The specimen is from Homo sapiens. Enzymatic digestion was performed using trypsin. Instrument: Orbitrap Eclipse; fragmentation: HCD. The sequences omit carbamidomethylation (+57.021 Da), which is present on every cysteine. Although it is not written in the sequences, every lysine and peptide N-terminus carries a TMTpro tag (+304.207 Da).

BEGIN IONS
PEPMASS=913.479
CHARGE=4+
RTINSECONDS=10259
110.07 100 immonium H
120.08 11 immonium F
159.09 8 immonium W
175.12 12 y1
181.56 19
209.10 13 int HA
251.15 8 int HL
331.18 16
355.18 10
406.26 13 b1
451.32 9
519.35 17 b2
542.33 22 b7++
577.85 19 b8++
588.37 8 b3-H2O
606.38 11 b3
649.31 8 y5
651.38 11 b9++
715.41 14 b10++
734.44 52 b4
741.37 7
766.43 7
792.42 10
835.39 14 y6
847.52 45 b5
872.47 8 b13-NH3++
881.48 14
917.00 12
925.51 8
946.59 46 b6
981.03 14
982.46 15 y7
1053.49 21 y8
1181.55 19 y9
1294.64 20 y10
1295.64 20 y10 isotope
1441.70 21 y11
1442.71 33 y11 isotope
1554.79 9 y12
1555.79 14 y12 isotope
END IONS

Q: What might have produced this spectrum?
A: TISQLVHAFQTTEAQHLFLQAFWQTMNR (99%)

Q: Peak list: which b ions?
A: b1, b2, b3, b4, b5, b6, b7, b8, b9 and b10.

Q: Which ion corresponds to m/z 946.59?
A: The m/z 946.59 peak is b6, meaning the first 6 residues (TISQLV), charge 1+.

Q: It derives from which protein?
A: Ribosomal RNA processing protein 1 homolog A (RRP1, P56182), residues 78 to 105.

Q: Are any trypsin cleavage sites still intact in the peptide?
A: The peptide contains none.